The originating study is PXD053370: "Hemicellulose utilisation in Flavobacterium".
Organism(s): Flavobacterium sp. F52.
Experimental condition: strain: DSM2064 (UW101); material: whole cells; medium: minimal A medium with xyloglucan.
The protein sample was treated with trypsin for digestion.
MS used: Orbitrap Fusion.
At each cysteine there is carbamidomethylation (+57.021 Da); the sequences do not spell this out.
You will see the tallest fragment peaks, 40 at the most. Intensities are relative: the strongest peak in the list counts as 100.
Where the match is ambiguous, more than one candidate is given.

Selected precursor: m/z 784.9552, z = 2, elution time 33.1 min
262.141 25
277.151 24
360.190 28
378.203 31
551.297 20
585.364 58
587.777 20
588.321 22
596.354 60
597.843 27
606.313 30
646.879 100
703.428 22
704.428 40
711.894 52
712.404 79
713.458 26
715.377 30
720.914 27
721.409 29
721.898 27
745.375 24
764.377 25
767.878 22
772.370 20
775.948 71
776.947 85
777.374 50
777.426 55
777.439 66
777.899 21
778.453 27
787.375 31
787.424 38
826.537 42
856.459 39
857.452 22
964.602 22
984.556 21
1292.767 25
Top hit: YLTLDHIKPLLDK (99%)
Chemical formula: C74H121N17O20
Calculated monoisotopic mass: 1567.8974 Da
Error: -1.0 ppm
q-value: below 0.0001
Observed mass: 1567.896 Da
Order taken from the database: L4-D5, P9-L10
Peak identities: [(262.141, "y2+"), (277.151, "b2+"), (360.190, "b3-H2O+"), (378.203, "b3+"), (585.364, "y5+"), (596.354, "y10++"), (597.843, "b10++"), (606.313, "b5+"), (646.879, "y11++"), (703.428, "y12++"), (711.894, "b12++"), (713.458, "y6+"), (775.948, "p-H2O++"), (826.537, "y7+"), (856.459, "b7+"), (984.556, "b8+"), (1292.767, "y11+")]